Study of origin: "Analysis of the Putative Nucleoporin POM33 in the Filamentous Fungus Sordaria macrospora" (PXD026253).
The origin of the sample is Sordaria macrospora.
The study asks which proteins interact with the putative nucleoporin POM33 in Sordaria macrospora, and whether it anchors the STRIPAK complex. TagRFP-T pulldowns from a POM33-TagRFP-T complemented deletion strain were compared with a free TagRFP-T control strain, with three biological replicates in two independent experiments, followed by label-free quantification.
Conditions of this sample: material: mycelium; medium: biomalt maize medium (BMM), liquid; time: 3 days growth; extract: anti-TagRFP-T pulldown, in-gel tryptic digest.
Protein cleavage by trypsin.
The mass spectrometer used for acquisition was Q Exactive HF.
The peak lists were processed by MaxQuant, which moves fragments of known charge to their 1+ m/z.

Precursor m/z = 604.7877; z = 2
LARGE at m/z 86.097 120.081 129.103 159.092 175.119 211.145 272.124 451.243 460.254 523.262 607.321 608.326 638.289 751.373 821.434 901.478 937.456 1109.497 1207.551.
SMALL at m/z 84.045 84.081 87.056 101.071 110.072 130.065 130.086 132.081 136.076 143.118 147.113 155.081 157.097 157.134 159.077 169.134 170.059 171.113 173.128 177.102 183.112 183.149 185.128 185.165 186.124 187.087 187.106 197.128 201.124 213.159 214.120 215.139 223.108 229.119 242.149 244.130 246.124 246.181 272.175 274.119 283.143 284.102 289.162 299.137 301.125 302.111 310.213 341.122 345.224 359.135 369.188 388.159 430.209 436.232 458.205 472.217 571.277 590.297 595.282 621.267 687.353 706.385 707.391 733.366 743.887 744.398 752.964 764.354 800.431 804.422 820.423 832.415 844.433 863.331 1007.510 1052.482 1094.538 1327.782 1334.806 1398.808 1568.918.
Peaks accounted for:
86.097  imm L/I
87.056  imm N
120.081  imm F
129.103  a2+
157.097  b2+
159.092  imm W
175.119  y1+
201.124  int(LD-CO)
229.119  int(LD)
244.130  a3+
272.124  b3+
289.162  y2+
359.135  int(GDW)
430.209  a4+
436.232  y3+
458.205  b4+
472.217  int(GDWL)
523.262  y4+
621.267  y5-NH3+
638.289  y5+
733.366  y6-H2O+
751.373  y6+
937.456  y7+
1052.482  y8+
1109.497  y9+
ID: VGDWLDSFNR
Estimated confidence: very high, 99%
Theoretical neutral mass: 1207.5622 Da
Precursor mass error: -1.1 ppm
Intensity explained: 44%
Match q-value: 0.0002
Protein's organism: Sordaria macrospora
Measured neutral mass: 1207.561 Da
Residues whose order the peaks leave open: none